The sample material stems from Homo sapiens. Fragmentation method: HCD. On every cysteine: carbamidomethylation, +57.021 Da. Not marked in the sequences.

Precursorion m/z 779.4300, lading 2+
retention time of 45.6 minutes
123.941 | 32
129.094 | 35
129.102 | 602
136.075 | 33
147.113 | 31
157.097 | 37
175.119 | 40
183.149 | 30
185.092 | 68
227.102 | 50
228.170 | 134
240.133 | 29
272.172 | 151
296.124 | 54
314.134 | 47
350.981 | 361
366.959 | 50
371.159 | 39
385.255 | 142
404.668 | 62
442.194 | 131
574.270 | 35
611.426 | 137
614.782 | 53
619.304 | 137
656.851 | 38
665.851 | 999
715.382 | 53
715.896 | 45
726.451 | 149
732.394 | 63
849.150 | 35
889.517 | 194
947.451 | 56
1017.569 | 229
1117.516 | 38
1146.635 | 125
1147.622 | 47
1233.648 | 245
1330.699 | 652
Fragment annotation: y(1) at 175.119, y(2) at 272.172, y(3) at 385.255, y(5) at 611.426, y(6) at 726.451, y(7) at 889.517, y(9) at 1017.569, y(11) at 1233.648, y(12) at 1330.699, y(12)++ at 665.851, y(13)++ at 715.382, b(2) at 228.170, b(9) at 947.451, y(12)-H2O++ at 656.851, internal PS-CO at 157.097, internal PS at 185.092, internal PSE-H2O at 296.124, internal PSE at 314.134, internal PSEG at 371.159, internal PSEGA at 442.194, imm(Y) at 136.075
Possible sequences:
1. KVPSEGAYDIILPR - near certain
Theoretical neutral mass: 1556.8562 Da
Error: -6.9 ppm
Matched intensity: 66%
Bond coverage: 10 of 13
Protein match: G-protein coupled receptor family C group 5 member C (GPRC5C, Q9NQ84)
Position in protein: 380-393
Organism: Homo sapiens
Measured neutral mass: 1556.845 Da
Order taken from the database: S4-E5, G6-A7